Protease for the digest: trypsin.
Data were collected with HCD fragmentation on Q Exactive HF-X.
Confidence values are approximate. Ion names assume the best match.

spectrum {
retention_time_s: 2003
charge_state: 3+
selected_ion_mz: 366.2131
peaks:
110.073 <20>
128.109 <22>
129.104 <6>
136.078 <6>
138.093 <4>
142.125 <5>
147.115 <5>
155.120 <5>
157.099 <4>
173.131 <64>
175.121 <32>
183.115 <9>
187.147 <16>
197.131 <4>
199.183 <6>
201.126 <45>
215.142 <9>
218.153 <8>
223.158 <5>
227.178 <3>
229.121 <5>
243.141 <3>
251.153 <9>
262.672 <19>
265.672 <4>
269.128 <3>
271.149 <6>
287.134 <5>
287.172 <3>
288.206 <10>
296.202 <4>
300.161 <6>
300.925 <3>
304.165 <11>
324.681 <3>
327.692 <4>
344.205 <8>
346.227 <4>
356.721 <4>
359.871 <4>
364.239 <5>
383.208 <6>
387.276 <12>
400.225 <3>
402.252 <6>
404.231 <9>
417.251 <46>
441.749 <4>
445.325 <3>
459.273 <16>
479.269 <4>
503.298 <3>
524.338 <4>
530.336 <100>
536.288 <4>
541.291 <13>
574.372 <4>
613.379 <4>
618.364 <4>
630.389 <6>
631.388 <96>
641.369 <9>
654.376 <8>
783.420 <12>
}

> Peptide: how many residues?
It has 9 residues.

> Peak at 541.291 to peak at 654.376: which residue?
That is a gap of 113.085, so it matches leucine or isoleucine (L/I) (residue mass 113.084).

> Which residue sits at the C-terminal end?
R, that is, arginine.

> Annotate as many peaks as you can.
110.073 = imm(H); 175.121 = y1+; 187.147 = a2+; 197.131 = b2-H2O+; 215.142 = b2+; 271.149 = y4++; 296.202 = b3-H2O+; 327.692 = y5++; 383.208 = y6-H2O++; 404.231 = y3+; 441.749 = y7++; 541.291 = y4+; 654.376 = y5+; 783.420 = y6+

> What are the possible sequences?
{"LTVEIHTQR": "99%"}